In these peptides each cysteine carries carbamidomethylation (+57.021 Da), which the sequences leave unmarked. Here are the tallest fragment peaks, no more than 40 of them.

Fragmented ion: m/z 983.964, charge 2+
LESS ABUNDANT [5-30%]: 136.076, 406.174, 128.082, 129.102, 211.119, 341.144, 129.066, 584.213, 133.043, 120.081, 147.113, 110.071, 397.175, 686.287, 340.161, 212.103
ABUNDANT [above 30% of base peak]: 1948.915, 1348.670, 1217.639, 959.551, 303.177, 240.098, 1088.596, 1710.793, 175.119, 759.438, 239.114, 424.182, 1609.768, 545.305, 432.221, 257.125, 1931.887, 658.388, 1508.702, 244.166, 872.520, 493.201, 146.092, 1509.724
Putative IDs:
* QQTTCMEESLTLLEQR	0.99
PTMs: only the fixed ones
Elemental formula: C79H135N23O31S2
Matched intensity: 63%
Bond coverage: 14 of 15
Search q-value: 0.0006
From protein: Calcium-binding and coiled-coil domain-containing protein 1-like (LOC118271270, A0A9R0ELK9)
Protein's organism: Spodoptera frugiperda
Observed mass: 1965.913 Da
Order not fixed by the main ion series: none
Explained peaks: 133.043 [C(cam) immonium]; 175.119 [y1]; 239.114 [b2-H2O]; 240.098 [b2-NH3]; 257.125 [b2]; 303.177 [y2]; 340.161 [b3-H2O]; 341.144 [b3-NH3]; 432.221 [y3]; 545.305 [y4]; 658.388 [y5]; 759.438 [y6]; 872.520 [y7]; 959.551 [y8]; 1088.596 [y9]; 1217.639 [y10]; 1348.670 [y11]; 1508.702 [y12]; 1609.768 [y13]; 1710.793 [y14]

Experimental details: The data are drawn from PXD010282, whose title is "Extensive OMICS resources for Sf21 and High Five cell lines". Species listed for the study: Spodoptera frugiperda and Trichoplusia ni. Proteins were subjected to digestion with trypsin. Charge deconvolution was applied to those fragments whose charge was readable.